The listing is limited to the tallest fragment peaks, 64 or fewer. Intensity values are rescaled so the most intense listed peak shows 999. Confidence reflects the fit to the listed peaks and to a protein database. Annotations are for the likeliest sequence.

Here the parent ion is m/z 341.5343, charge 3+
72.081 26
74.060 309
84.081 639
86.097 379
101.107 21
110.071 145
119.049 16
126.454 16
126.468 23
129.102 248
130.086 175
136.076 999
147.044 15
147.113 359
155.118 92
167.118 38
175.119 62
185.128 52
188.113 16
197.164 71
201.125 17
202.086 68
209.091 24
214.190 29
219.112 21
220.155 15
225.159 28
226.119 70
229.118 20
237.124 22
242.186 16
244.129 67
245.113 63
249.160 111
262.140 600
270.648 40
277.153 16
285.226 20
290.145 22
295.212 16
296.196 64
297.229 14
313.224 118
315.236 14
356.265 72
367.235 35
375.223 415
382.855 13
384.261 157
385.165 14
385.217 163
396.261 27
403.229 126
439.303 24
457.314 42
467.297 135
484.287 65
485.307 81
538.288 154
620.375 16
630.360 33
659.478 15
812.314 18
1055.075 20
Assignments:
147.113	y1
74.060	y1++
262.140	y2
375.223	y3
188.113	y3++
538.288	y4
242.186	b2
313.224	b3
384.261	b4
485.307	b5
129.102	y1-H2O
130.086	y1-NH3
244.129	y2-H2O
245.113	y2-NH3
225.159	b2-NH3
295.212	b3-H2O
296.196	b3-NH3
367.235	b4-NH3
467.297	b5-H2O
630.360	b6-H2O
101.107	a1
214.190	a2
285.226	a3
356.265	a4
457.314	a5
185.128	internal IA
201.125	internal ID-CO
229.118	internal ID
249.160	internal YI-CO
277.153	internal YI
84.081	K-NH3 immonium
86.097	L/I immonium
136.076	Y immonium
Suggested sequence: KIAATYIDK (confident, 99%)
Modified residues: none; Molecular formula: C47H79N11O14; Theoretical neutral mass: 1021.5808 Da; Precursor error: +0.3 ppm; Explained intensity: 81%; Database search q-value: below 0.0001; Protein: Glutaminase A (SMACR_02525, A0A8S8ZQD4); Protein positions: 609-617; Observed mass: 1021.581 Da; Stretches of unproven order: K1-I2

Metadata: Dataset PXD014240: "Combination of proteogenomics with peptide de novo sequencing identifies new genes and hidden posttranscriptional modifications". Material from Sordaria macrospora was analysed. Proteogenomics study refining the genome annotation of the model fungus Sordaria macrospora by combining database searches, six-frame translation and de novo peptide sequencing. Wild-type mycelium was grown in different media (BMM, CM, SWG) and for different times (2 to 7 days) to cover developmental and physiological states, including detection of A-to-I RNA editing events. Sample details: strain: R19027 (wild type); genotype: wild type; genome: PRJNA391581; material: mycelium; time: 7 days; medium: BMM liquid medium; method: trypsin digestion, pH 8. The digestion used trypsin.